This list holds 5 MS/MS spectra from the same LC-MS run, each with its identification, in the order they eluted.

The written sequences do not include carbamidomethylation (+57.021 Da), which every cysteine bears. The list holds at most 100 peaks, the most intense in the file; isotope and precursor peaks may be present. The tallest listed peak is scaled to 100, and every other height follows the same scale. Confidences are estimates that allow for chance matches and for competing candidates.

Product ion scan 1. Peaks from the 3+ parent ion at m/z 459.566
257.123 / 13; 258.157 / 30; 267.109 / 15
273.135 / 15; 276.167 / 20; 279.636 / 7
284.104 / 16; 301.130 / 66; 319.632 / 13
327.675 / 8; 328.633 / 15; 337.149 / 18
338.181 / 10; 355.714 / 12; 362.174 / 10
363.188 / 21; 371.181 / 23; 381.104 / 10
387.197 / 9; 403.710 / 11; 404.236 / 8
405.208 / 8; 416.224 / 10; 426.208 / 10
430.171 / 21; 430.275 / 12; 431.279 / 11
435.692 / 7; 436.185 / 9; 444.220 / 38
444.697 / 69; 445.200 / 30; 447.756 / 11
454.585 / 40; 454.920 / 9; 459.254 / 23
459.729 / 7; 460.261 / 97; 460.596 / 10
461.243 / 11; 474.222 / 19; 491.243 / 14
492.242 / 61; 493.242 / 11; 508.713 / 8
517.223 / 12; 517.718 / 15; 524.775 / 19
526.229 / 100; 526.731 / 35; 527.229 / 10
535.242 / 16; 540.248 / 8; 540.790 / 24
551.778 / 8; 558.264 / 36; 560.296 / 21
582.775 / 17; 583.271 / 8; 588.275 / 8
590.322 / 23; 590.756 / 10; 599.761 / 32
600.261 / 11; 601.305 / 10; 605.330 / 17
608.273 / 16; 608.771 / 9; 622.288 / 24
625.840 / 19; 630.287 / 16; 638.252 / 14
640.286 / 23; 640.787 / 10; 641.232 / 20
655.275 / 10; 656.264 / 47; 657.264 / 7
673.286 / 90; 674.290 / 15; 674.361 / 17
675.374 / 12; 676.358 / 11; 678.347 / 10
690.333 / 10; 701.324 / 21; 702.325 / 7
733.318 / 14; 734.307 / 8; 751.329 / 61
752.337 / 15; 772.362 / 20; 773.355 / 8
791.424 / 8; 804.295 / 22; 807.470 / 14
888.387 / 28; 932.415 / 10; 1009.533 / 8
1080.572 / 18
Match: THVYEAAISETR 0.90
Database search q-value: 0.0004
Labelled peaks:
y_4: 492.242
y_2-H2O: 258.157
b_6: 701.324
b_7: 772.362
y_2: 276.167
y_4-H2O: 474.222
y_5: 605.330
b_5: 630.287
y_4 13C: 493.242
y_6: 676.358
b_3: 338.181
y_3-H2O: 387.197
y_3: 405.208
b_6 13C: 702.325
Apparently also in the isolation window: TREGNDLYHEMQDTK, charge 4, m/z 459.96; its peaks: y_3 363.188, b_4 444.220, y_4 491.243, b_5 558.264, y_5 622.288, b_6 673.286, y_6 751.329, y_7 888.387

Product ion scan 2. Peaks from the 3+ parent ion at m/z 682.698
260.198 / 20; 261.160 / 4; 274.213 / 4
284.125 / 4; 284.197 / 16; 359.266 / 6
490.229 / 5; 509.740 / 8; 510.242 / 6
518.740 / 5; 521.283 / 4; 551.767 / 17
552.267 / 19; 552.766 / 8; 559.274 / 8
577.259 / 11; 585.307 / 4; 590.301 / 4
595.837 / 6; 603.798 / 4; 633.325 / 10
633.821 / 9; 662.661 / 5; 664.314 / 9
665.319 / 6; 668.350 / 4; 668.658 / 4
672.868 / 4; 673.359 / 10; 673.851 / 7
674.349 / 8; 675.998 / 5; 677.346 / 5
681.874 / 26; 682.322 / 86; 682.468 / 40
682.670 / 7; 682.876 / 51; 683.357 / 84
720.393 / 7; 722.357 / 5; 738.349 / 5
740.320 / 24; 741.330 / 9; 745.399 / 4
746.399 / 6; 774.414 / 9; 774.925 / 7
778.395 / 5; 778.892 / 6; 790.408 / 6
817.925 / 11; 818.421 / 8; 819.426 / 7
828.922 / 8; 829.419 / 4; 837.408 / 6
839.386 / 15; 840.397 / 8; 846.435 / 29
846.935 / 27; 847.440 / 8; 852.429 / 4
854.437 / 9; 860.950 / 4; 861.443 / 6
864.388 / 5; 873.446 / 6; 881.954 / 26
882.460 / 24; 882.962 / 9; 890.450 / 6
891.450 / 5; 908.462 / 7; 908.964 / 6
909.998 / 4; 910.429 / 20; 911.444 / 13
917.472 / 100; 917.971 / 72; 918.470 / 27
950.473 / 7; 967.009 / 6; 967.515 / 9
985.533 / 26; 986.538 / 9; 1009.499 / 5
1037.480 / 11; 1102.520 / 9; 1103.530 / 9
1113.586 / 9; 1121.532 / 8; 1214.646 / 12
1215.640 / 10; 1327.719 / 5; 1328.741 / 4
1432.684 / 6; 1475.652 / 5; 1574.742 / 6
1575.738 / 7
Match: LVAAGSGYITQPDREEVKL 0.99
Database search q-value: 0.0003
Labelled peaks:
y_17^2: 917.472
y_17^2 13C: 917.971
y_15^2: 846.435
y_15^2 13C: 846.935
y_17^2 13C2: 918.470
y_16^2: 881.954
y_8: 985.533
y_16^2 13C: 882.460
y_2: 260.198
b_3: 284.197
y_10: 1214.646
y_14^2: 817.925
y_10 13C: 1215.640
y_9: 1113.586
y_13^2: 774.414
y_8-H2O: 967.515
y_16^2 13C2: 882.962
y_8 13C: 986.538
y_14^2 13C: 818.421
y_15^2 13C2: 847.440
y_17-H2O^2: 908.462
y_18^2: 967.009
y_3: 359.266
y_17-H2O^2 13C: 908.964
y_16-NH3^2: 873.446
y_11: 1327.719

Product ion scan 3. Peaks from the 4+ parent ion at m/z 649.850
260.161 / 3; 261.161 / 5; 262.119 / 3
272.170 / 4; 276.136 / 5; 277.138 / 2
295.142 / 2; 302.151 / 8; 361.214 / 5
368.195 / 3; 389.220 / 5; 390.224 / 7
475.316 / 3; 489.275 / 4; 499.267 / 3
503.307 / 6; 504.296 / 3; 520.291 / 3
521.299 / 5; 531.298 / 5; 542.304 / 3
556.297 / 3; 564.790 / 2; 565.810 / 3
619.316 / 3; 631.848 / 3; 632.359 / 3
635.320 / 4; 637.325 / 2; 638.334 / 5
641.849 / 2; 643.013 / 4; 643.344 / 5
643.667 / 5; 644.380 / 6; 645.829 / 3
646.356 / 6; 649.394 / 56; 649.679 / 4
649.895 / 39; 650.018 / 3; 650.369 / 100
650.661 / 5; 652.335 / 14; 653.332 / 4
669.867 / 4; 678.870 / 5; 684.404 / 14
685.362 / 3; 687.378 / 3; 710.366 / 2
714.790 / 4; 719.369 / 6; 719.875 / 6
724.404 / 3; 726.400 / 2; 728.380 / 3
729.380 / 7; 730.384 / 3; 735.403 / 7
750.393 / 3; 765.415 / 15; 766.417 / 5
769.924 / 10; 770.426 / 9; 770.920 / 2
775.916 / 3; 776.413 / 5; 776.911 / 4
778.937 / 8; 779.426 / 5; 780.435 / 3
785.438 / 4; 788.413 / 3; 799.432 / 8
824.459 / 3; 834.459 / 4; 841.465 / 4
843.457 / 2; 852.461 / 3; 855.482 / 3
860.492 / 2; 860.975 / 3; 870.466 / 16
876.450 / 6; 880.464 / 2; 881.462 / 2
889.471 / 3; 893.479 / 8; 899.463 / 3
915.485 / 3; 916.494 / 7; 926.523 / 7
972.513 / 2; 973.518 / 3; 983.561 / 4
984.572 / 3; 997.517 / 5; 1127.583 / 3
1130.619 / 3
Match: KMSALLGNTKPGASLSFQLYQDVK 0.99
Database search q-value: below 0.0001
Labelled peaks:
y_6: 765.415
y_5: 652.335
b_16-H2O^2: 769.924
b_16-H2O^2 13C: 770.426
b_16^2: 778.937
y_7: 893.479
b_15^2: 735.403
b_9: 916.494
b_6: 644.380
y_13-NH3^2: 719.875
y_13-H2O^2: 719.369
y_7-NH3: 876.450
y_6 13C: 766.417
b_14^2: 678.870
y_3: 361.214
b_5: 531.298
FQL internal: 389.220
b_14-H2O^2: 669.867
y_4: 489.275
b_17^2: 852.461
y_9: 1127.583
b_9-NH3: 899.463
y_13^2: 728.380
b_15-H2O^2: 726.400
b_17-H2O^2: 843.457

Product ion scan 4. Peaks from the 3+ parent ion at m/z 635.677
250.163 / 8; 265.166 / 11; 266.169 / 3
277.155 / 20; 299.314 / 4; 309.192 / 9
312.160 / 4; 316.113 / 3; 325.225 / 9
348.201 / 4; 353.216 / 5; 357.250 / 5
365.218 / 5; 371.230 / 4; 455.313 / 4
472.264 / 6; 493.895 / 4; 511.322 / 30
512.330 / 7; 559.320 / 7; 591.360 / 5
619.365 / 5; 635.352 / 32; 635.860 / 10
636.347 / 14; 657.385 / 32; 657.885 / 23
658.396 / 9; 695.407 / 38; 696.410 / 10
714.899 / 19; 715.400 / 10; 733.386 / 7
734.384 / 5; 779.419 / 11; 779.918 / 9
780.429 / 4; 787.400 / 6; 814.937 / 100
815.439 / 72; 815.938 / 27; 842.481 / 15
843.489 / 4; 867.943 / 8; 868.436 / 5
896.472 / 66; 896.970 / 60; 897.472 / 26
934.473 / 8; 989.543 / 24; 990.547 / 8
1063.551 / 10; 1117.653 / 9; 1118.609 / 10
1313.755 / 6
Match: IYAEDPVKFFPSPGPLK 0.99
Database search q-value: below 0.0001
Labelled peaks:
y_15^2: 814.937
y_15^2 13C: 815.439
y_16^2: 896.472
y_16^2 13C: 896.970
y_7: 695.407
y_12^2: 657.385
y_5: 511.322
y_15^2 13C2: 815.938
y_16^2 13C2: 897.472
y_9: 989.543
y_12^2 13C: 657.885
b_2: 277.155
y_13^2: 714.899
y_8: 842.481
y_14^2: 779.419
y_7 13C: 696.410
y_13^2 13C: 715.400
b_9: 1063.551
y_10: 1117.653
PVK internal: 325.225
y_14^2 13C: 779.918
y_9 13C: 990.547
y_10^2: 559.320
y_5 13C: 512.330
y_12: 1313.755
y_3: 357.250
PVKFF internal: 619.365
PGPL internal: 365.218
y_8 13C: 843.489
y_7^2: 348.201
AED internal: 316.113

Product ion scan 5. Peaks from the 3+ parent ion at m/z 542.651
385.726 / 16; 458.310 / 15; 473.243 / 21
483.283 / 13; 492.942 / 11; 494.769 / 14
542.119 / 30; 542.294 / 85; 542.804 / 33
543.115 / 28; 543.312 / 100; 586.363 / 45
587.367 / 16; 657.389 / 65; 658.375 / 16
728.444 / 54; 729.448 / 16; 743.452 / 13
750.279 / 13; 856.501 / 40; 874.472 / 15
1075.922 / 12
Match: MIEVIAIQAAQAVLR 0.90
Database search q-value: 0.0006
Labelled peaks:
y_7: 728.444
y_5: 586.363
y_8: 856.501
b_4: 473.243
y_5 13C: 587.367
y_7 13C: 729.448
y_4: 458.310

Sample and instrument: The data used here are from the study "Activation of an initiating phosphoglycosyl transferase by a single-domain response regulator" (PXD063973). The sample was taken from Myxococcus xanthus DK 1622. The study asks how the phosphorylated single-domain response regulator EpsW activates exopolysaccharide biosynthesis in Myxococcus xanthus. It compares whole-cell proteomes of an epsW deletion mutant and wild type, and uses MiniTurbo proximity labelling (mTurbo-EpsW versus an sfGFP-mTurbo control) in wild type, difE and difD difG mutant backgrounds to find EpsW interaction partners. Conditions of this sample: strain: DK1622 background; material: cells. The protease here was trypsin. Which instrument and fragmentation? Orbitrap Exploris 480 and HCD.